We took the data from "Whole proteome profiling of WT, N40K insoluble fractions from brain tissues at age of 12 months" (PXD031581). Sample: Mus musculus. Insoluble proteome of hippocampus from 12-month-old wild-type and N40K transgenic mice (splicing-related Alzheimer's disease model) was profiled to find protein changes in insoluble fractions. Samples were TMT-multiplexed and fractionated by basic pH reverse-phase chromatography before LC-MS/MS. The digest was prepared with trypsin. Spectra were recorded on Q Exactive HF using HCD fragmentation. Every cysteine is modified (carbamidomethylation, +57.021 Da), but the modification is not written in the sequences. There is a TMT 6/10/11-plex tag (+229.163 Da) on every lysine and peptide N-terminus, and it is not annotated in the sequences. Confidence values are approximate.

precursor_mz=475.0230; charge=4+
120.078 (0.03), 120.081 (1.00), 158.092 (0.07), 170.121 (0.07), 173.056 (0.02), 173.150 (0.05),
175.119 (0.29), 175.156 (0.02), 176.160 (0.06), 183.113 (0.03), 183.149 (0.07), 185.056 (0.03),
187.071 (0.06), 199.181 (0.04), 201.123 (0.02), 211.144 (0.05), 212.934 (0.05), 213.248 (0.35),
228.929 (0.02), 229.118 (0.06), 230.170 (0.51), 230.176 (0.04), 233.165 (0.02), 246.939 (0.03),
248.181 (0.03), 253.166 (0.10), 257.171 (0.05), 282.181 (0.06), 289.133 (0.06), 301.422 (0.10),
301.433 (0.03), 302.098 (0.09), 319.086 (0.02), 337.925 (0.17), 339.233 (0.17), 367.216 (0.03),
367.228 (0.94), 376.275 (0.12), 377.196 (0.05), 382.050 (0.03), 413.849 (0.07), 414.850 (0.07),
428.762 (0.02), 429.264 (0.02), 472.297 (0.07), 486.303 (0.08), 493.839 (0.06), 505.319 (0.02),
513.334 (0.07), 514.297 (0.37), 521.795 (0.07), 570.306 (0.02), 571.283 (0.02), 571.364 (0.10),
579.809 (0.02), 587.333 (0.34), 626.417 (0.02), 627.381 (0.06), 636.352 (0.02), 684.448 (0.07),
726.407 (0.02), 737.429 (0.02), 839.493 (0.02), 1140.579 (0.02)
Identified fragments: 175.12 is y1 +R; 377.20 is y3 +AM; 587.33 is y5 +PL; 428.76 is y7^2 +LR; 521.80 is y9^2 +GE; 367.23 is b1 +H; 514.30 is b2 +F; 627.38 is b3 +L; 158.09 is y1-NH3; 289.13 is y2-NH3; 570.31 is y5-NH3; 726.41 is y6-NH3; 839.49 is y7-NH3; 1140.58 is y10-NH3; 339.23 is a1; 486.30 is a2; 173.06 is internal DG; 183.15 is internal PL-CO; 187.07 is internal GE; 201.12 is internal LD-CO; 211.14 is internal PL; 229.12 is internal LD; 282.18 is internal PLA; 302.10 is internal DGE; 120.08 is F immonium; 230.17 is intact tag
Ranked matches: {"HFLLDGELRPLAMR": 0.99}
Bond coverage: 8 of 13
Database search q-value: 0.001
Protein: Laminin subunit alpha-3 (Lama3, Q61789)
Residues: 912-925
Organism: Mus musculus
Neutral mass: 1896.063 Da
Order taken from the database: L4-D5, G6-E7, L8-R9, P10-L11, A12-M13